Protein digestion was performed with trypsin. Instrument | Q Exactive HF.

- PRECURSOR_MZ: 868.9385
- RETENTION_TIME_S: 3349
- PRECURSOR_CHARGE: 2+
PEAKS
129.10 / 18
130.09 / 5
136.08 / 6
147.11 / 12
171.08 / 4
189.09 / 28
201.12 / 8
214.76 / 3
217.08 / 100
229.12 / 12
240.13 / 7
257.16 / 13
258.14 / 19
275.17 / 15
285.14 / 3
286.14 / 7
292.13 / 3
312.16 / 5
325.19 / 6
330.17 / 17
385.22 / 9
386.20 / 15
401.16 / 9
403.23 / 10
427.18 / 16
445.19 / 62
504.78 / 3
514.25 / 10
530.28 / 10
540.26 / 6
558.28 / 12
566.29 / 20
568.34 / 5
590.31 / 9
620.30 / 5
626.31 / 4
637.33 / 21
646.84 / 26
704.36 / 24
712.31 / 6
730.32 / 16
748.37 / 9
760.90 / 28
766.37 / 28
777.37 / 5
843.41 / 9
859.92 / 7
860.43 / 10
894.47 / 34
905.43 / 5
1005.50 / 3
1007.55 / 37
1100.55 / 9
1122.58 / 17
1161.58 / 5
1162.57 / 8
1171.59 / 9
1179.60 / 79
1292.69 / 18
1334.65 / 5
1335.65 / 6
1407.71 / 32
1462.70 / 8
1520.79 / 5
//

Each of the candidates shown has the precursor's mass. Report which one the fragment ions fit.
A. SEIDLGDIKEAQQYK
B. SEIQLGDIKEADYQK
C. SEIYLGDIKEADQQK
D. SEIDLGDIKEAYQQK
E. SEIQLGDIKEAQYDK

SEIDLGDIKEAYQQK, candidate D. Compare the matched b and y ions: 23 for A, 9 for B, 12 for C, 27 for D and 7 for E.

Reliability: 0.99
Explained peaks: 129.10 y1-H2O; 130.09 y1-NH3; 136.08 immonium Y; 147.11 y1; 189.09 a2; 201.12 int. ID-CO; 217.08 b2; 229.12 int. ID; 257.16 y2-H2O; 258.14 y2-NH3; 275.17 y2; 286.14 int. DLG; 292.13 int. YQ; 312.16 b3-H2O; 330.17 b3; 385.22 y3-H2O; 386.20 y3-NH3; 401.16 int. DLGD; 403.23 y3; 427.18 b4-H2O; 445.19 b4; 530.28 a5; 540.26 b5-H2O; 558.28 b5; 566.29 y4; 590.31 y10²⁺; 620.30 y5-NH3; 637.33 y5; 646.84 y11²⁺; 704.36 y12²⁺; 712.31 b7-H2O; 730.32 b7; 748.37 y6-H2O; 760.90 y13²⁺; 766.37 y6; 843.41 b8; 859.92 precursor-H2O²⁺; 860.43 precursor-NH3²⁺; 894.47 y7; 1007.55 y8; 1100.55 b10; 1122.58 y9; 1161.58 y10-H2O; 1162.57 y10-NH3; 1171.59 b11; 1179.60 y10; 1292.69 y11; 1334.65 b12; 1335.65 b12 iso1; 1407.71 y12; 1462.70 b13; 1520.79 y13